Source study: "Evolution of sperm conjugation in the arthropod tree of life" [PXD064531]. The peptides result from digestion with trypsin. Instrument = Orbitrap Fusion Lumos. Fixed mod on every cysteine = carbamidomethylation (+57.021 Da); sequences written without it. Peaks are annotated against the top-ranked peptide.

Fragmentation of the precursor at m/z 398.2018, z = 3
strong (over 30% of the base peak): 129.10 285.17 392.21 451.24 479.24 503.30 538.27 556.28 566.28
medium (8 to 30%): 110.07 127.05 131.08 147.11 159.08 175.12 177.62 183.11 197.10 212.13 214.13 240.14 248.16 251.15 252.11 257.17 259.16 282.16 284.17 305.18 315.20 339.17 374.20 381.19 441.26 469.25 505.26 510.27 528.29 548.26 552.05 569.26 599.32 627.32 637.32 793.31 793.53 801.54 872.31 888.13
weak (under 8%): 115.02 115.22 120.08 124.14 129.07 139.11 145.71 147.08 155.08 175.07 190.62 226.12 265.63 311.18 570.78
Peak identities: 566.28 y6; 285.17 b3; 129.10 y1-H2O; 538.27 b6-H2O; 451.24 b5-H2O; 479.24 y5; 392.21 y4; 556.28 b6; 147.11 y1; 469.25 b5; 599.32 a7; 214.13 b2; 528.29 a6; 305.18 y3; 637.32 y7; 441.26 a5; 159.08 SA internal; 257.17 a3; 627.32 b7; 131.08 SA-CO internal; 197.10 b2-NH3; 374.20 y4-H2O; 248.16 y2; 548.26 y6-H2O; 147.08 SS-CO internal; 175.07 SS internal; 226.12 b5-H2O^2
Plausible peptides:
- GRAPSSASSSGTK (confidence 99%)
Modifications: none; Formula: C46H81N17O20; Theoretical neutral mass: 1191.5844 Da; Mass error: -0.7 ppm; Bonds covered: 10 of 12; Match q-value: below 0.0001; Measured neutral mass: 1191.584 Da